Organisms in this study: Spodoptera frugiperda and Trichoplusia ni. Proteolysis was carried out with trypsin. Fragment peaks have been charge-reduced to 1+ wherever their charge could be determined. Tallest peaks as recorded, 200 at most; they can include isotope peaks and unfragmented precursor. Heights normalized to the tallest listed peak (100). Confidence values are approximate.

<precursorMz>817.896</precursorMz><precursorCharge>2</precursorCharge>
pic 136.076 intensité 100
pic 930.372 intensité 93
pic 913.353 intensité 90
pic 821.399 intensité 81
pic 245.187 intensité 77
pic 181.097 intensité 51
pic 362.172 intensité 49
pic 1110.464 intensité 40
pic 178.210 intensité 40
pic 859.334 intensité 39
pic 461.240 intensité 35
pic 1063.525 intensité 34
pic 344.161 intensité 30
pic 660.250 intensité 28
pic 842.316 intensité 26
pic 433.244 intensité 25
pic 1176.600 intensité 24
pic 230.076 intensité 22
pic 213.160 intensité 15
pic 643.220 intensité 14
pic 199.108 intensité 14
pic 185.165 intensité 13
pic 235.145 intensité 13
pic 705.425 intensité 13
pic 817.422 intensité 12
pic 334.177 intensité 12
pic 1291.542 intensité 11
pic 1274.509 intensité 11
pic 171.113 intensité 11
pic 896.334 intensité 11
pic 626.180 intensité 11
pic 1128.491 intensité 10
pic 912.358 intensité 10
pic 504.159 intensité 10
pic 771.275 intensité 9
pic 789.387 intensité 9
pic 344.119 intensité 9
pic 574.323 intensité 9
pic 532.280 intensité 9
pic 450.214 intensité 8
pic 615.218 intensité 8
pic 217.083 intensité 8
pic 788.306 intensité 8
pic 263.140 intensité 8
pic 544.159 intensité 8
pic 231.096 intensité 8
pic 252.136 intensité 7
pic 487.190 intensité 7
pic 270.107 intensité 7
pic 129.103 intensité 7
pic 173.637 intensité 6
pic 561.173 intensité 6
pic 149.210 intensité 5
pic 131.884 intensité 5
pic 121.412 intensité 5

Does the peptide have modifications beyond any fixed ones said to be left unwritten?
Yes. To be listed: carbamidomethylation on C4.

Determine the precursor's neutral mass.
M = (m/z − 1.00728) × 2 = 1633.777 Da.

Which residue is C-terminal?
L/I, leucine or isoleucine.

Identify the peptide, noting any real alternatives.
{"DNNC[Carbamidomethyl]GVQAAPTYVLI": 0.99}

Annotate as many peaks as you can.
y2 245.187
y6 705.425
b2 230.076
b3 344.119
b4 504.159
b5 561.173
b6 660.250
b7 788.306
b8 859.334
b9 930.372
b11 1128.491
b12 1291.542
b6-NH3 643.220
b7-NH3 771.275
b8-NH3 842.316
b9-H2O 912.358
b9-NH3 913.353
b11-H2O 1110.464
b12-NH3 1274.509
internal-PT-CO 171.113
internal-PT-H2O 181.097
internal-VL-CO 185.165
internal-PT 199.108
internal-VL 213.160
internal-YV-CO 235.145
internal-YV 263.140
internal-PTY-H2O 344.161
internal-PTY 362.172
internal-PTYV 461.240
internal-PTYVL 574.323
Imm-Y 136.076

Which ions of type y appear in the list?
y2 and y6.

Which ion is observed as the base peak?
Assignment for m/z 136.076: Imm-Y, i.e. the immonium ion of tyrosine.

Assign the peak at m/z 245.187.
mz=245.187; ion=y2; description=the last 2 residues (LI), charge 1+

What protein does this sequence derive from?
Digestive cysteine proteinase 2 (LOC113494464, A0A7E5VJZ2, Trichoplusia ni), residues 539 to 553.